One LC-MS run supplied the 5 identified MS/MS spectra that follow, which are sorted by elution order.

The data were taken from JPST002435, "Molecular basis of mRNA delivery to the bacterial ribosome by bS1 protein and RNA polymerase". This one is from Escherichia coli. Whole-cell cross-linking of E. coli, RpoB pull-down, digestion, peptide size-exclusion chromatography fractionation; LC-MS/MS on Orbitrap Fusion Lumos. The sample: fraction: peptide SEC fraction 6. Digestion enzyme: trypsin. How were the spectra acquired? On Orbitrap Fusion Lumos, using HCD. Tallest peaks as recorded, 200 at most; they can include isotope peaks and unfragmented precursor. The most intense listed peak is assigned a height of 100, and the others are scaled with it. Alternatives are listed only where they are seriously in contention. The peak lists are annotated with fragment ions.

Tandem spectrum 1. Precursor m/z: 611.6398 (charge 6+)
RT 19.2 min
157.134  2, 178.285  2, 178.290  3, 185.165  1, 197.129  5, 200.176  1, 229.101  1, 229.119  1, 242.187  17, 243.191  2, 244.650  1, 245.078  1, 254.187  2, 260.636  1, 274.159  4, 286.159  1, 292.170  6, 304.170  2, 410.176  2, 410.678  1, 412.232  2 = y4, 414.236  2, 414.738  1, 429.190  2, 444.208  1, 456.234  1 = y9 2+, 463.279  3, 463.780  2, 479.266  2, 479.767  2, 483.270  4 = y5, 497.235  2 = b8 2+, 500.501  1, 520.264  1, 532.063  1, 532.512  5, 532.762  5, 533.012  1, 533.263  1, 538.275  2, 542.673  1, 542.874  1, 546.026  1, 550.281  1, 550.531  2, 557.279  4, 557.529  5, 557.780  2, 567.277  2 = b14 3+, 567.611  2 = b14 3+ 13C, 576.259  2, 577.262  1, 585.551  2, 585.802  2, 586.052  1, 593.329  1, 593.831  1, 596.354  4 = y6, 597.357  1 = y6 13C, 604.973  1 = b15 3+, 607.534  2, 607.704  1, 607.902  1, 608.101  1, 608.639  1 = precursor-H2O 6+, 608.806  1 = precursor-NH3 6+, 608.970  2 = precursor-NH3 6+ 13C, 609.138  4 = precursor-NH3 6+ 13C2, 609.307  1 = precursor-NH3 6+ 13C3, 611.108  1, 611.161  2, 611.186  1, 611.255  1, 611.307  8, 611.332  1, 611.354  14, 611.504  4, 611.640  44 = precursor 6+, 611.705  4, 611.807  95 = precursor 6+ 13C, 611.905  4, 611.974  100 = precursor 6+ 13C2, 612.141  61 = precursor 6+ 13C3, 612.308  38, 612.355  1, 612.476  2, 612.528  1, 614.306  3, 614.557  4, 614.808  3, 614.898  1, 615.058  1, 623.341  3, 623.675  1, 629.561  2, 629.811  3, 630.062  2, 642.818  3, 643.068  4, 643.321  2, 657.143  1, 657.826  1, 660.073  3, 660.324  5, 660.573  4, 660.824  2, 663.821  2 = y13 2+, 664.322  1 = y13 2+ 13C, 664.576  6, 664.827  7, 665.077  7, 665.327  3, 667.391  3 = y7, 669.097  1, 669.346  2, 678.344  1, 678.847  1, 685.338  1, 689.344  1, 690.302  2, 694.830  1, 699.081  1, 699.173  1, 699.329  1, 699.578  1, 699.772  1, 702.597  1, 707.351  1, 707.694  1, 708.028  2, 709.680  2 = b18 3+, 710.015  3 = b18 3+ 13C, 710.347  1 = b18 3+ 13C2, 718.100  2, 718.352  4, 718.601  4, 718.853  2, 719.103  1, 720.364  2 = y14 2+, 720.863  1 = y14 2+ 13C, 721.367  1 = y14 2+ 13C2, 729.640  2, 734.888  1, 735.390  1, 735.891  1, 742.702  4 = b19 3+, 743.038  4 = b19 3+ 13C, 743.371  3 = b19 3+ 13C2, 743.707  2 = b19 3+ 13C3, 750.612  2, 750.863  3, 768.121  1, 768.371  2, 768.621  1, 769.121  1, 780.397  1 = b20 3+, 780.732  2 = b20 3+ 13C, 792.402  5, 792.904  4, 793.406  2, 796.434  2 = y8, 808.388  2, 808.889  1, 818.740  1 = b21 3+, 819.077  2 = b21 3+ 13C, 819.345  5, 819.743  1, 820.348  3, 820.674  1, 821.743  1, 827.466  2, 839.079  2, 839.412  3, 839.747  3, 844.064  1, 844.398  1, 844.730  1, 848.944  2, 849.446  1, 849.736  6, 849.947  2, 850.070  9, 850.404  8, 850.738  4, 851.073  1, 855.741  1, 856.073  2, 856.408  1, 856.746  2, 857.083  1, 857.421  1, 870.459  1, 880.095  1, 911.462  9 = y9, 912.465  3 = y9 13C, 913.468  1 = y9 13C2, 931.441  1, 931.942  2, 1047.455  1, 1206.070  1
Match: RRPGM[Oxidation]YTDTTRPNHLGQEVIDNSVDEALAGHAK (90%)
PTMs: oxidation on M5 | Precursor error: +3.8 ppm | Protein's organism: Escherichia coli | Precursor neutral mass: 3663.795 Da

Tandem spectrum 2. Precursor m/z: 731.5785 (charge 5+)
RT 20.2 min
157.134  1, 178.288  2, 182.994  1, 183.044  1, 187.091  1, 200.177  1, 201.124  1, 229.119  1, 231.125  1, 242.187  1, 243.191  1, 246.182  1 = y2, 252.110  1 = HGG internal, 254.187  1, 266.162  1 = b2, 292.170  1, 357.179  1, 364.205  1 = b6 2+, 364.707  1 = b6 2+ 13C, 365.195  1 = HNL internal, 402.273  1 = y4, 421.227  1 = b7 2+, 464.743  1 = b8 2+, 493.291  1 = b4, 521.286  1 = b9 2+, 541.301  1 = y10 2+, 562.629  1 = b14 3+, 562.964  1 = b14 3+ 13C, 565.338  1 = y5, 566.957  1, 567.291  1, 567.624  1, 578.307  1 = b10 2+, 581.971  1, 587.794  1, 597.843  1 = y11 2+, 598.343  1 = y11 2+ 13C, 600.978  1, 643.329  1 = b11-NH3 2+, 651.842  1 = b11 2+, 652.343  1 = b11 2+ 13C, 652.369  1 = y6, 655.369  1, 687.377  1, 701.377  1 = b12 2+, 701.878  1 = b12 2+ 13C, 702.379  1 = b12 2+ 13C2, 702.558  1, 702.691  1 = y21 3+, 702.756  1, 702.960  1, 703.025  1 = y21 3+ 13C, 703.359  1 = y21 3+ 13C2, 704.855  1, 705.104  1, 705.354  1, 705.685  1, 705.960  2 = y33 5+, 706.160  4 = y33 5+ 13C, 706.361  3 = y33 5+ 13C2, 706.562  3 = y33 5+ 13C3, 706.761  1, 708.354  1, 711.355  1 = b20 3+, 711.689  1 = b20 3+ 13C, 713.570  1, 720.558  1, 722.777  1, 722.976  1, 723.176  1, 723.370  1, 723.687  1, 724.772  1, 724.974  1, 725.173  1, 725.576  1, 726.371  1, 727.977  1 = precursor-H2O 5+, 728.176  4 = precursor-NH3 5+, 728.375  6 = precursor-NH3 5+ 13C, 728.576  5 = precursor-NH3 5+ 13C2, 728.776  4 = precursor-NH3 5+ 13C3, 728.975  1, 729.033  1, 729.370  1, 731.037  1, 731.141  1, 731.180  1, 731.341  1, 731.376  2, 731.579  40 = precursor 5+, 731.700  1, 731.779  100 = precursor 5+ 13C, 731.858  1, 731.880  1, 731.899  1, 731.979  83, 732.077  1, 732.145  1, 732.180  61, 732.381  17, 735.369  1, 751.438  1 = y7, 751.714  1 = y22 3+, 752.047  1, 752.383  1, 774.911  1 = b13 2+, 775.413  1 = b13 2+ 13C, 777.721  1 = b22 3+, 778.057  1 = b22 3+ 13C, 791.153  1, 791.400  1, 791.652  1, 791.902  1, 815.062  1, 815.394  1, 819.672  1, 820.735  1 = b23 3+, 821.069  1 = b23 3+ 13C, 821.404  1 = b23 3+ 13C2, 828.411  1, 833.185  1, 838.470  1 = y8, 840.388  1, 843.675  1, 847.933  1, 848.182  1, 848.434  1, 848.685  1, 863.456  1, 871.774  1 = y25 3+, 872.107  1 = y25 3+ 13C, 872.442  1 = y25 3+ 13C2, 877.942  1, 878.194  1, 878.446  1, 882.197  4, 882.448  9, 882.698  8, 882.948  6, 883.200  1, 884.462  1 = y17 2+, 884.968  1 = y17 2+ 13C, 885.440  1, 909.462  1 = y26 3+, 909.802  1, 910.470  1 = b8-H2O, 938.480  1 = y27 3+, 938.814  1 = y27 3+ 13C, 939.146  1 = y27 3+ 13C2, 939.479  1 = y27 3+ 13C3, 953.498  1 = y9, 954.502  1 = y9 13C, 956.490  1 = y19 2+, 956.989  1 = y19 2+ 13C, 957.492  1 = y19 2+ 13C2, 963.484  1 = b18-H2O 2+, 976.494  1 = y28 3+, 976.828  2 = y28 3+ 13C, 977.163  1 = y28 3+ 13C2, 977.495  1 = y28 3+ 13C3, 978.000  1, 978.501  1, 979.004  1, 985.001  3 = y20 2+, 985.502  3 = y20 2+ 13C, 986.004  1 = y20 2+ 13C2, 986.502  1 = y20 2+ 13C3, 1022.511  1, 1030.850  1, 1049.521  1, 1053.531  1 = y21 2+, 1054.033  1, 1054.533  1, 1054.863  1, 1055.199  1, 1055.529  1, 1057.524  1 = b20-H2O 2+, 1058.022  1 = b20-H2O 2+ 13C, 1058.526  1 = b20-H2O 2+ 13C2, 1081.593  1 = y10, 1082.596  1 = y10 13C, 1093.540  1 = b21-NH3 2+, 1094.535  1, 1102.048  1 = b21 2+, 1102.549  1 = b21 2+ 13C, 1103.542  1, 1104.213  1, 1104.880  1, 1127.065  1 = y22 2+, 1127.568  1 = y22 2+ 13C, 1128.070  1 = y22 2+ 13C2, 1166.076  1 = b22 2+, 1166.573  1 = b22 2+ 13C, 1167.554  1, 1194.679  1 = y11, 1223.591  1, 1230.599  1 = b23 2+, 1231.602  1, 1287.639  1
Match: KHNLPHNSLNFVFHGGSGSTAQEIKDSVSYGVVK (99%)
PTMs: none | Precursor error: +4.8 ppm | Protein's organism: Escherichia coli | Precursor neutral mass: 3652.856 Da

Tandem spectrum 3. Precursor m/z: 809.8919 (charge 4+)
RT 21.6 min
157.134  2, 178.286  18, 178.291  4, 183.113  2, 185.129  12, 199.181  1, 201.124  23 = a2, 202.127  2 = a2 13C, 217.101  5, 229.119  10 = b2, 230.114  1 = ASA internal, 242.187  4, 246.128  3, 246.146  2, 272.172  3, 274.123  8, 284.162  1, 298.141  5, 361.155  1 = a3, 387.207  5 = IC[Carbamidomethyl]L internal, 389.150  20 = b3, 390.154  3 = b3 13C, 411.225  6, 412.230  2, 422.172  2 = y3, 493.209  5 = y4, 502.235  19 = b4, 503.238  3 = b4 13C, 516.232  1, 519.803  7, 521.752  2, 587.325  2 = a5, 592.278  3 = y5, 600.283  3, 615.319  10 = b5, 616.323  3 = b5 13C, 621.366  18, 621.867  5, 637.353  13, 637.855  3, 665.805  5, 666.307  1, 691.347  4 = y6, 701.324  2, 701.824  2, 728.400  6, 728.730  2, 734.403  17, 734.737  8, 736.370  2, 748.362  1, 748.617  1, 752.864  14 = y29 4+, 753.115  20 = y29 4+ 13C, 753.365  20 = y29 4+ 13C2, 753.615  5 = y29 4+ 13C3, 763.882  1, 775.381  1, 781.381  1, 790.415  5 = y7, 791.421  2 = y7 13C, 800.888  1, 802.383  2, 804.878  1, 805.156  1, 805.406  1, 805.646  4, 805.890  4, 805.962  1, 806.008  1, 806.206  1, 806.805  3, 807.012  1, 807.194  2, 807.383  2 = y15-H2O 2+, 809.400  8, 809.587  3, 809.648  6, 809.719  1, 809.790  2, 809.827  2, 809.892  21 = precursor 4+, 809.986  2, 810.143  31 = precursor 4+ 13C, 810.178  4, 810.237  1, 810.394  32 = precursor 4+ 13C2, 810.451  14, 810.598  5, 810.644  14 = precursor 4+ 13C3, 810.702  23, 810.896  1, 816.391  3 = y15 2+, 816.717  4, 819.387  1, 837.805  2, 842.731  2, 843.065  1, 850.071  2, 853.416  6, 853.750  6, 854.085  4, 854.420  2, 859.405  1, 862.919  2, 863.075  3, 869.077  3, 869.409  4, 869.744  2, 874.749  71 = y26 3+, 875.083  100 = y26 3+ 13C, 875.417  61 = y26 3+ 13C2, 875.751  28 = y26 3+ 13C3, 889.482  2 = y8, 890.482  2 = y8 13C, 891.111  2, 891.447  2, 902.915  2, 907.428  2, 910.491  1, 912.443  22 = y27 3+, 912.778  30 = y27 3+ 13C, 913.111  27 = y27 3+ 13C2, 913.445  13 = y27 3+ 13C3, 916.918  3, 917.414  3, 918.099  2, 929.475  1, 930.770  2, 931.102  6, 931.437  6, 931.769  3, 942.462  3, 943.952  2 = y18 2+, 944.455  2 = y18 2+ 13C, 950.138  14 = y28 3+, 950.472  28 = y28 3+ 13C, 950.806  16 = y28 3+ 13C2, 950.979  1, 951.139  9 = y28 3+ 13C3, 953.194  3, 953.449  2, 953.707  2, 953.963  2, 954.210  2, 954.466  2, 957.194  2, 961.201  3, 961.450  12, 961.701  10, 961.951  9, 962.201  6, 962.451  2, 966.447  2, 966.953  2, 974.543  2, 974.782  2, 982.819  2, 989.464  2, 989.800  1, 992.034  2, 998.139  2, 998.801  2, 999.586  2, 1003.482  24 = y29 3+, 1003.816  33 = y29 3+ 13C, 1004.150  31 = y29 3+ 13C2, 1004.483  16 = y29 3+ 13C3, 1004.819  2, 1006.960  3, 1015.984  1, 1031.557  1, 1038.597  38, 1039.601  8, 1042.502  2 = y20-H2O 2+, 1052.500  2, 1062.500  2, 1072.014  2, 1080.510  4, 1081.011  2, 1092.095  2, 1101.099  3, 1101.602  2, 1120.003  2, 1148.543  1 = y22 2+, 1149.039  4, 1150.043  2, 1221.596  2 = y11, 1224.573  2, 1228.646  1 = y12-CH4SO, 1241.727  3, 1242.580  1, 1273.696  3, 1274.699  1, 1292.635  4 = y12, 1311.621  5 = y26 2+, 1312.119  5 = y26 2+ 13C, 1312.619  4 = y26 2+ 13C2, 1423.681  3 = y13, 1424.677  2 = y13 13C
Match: DIC[Carbamidomethyl]LIPASAHGTNPASAHMAGM[Oxidation]QVVVVAC[Carbamidomethyl]DK (98%)
PTMs: carbamidomethylation on C3, oxidation on M22 and carbamidomethylation on C29 | Precursor error: +4.3 ppm | Protein's organism: Escherichia coli | Precursor neutral mass: 3235.538 Da

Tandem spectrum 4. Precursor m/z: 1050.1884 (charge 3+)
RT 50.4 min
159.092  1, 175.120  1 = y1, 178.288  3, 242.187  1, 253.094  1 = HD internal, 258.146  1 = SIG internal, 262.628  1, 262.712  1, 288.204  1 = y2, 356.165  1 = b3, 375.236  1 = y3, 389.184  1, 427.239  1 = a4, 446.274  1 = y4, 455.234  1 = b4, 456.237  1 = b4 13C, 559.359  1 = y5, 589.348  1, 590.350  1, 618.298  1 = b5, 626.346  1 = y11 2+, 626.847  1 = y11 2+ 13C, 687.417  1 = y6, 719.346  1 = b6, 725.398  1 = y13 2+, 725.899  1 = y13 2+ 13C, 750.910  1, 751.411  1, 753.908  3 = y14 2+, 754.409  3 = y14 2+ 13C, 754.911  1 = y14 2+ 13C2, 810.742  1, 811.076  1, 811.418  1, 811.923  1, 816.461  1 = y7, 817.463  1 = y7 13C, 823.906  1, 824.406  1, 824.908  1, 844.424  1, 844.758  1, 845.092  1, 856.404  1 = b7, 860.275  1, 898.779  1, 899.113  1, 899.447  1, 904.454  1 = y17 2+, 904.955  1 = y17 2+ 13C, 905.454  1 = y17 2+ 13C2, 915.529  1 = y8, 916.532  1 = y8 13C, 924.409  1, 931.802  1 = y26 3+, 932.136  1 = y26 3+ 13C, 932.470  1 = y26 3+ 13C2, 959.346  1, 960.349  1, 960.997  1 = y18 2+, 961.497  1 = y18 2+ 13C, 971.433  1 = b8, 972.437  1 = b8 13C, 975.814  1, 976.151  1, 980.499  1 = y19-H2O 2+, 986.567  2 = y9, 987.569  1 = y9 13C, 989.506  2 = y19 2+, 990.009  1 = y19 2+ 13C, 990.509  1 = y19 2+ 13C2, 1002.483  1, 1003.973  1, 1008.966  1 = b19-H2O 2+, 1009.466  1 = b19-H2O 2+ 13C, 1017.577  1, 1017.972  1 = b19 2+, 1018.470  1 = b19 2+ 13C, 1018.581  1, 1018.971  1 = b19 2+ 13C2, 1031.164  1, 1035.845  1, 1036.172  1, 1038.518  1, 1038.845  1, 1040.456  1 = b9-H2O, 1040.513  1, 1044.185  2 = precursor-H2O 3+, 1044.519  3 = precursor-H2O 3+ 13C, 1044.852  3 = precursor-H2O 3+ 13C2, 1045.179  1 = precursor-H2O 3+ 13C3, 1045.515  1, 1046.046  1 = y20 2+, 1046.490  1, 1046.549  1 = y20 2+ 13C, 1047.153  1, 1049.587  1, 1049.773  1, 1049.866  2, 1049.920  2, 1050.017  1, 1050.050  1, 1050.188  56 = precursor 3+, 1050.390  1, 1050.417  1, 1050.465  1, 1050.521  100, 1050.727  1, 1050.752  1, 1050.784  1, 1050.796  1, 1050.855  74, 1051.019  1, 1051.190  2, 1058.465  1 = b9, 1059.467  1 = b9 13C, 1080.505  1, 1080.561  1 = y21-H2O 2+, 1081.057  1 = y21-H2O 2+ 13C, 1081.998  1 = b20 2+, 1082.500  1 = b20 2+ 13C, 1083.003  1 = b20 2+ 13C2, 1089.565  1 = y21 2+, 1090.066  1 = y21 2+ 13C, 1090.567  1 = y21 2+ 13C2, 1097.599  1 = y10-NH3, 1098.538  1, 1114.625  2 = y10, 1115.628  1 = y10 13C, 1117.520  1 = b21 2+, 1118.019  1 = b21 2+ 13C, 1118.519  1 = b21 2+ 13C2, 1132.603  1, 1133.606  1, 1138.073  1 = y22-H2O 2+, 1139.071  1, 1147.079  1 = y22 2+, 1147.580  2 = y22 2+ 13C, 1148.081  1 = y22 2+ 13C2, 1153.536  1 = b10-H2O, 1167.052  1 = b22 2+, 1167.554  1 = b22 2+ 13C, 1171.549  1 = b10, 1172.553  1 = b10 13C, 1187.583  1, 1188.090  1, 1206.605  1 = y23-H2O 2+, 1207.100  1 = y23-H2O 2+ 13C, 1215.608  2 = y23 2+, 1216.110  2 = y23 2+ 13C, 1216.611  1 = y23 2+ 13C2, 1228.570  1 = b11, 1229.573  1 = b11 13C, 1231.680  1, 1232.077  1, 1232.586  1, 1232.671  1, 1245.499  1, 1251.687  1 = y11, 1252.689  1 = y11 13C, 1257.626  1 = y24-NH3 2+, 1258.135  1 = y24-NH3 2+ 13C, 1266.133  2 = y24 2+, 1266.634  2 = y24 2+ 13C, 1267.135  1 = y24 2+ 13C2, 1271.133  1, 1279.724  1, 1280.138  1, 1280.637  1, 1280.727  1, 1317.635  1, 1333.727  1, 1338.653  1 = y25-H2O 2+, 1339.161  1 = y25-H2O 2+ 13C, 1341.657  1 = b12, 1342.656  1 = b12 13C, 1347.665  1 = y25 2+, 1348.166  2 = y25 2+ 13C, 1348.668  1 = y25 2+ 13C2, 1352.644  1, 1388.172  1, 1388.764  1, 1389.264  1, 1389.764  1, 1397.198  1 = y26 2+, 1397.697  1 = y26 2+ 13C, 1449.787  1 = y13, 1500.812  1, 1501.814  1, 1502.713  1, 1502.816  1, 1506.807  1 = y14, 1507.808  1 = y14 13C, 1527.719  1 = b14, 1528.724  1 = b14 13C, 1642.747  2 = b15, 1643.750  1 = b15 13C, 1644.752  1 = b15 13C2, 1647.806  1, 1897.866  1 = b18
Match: [Gln->pyro-Glu]-QIMVYTHDSIGLGEDGPTHQAVEQLASLR (99%)
PTMs: cyclisation to pyroglutamate on the N-terminus | Precursor error: +4.4 ppm | Protein's organism: Escherichia coli | Precursor neutral mass: 3147.543 Da

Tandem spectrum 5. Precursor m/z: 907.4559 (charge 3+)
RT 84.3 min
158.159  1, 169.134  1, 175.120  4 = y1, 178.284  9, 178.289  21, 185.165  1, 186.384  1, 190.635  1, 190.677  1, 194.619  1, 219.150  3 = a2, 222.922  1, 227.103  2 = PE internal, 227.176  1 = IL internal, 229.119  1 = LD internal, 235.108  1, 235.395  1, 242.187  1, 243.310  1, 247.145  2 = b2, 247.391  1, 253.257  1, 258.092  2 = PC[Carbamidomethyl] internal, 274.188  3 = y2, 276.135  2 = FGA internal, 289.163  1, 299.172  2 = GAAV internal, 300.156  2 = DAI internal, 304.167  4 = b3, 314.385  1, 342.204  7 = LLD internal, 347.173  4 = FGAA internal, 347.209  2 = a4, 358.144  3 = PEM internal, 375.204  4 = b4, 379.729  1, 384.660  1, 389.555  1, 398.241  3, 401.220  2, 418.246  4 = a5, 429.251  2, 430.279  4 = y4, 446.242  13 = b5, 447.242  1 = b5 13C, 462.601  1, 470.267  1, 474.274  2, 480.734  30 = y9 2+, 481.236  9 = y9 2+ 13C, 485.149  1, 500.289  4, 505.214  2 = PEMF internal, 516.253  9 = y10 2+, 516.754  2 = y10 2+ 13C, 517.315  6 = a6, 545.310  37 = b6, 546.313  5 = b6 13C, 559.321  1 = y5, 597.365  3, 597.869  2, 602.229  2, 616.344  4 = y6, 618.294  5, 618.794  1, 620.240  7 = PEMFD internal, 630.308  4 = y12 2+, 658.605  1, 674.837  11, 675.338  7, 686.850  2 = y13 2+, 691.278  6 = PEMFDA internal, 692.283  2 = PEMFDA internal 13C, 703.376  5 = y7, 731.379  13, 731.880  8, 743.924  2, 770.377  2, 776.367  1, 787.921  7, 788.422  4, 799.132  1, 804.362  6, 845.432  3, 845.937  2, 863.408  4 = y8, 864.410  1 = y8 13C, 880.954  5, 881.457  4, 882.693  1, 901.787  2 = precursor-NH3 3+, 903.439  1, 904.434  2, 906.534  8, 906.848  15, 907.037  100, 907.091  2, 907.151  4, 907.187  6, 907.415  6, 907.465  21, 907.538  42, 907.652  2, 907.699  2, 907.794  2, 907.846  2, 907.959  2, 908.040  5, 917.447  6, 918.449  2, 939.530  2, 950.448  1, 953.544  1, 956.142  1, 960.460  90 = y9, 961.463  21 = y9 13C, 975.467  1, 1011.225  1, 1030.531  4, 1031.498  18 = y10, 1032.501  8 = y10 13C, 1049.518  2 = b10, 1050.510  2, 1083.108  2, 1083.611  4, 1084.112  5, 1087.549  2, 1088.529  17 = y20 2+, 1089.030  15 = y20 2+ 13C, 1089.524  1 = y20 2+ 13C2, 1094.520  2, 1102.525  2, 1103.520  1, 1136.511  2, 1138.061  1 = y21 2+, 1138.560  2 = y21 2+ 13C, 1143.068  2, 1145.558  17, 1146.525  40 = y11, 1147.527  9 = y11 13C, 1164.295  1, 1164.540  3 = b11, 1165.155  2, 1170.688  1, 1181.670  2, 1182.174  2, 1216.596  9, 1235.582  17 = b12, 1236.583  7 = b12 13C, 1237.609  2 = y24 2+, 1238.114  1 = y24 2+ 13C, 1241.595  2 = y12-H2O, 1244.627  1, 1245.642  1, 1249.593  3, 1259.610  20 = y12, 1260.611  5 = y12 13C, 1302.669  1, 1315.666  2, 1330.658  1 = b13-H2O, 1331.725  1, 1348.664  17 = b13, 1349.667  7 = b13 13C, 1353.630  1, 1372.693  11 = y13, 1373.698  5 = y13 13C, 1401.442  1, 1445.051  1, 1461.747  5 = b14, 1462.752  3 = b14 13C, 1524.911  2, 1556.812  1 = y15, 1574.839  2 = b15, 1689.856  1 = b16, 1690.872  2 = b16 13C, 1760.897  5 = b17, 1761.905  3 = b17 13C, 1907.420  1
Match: VFGAAVPEMFDAILLDAPC[Carbamidomethyl]SGEGVVR (99%)
PTMs: carbamidomethylation on C19 | Precursor error: +4.0 ppm | Protein's organism: Escherichia coli | Precursor neutral mass: 2719.346 Da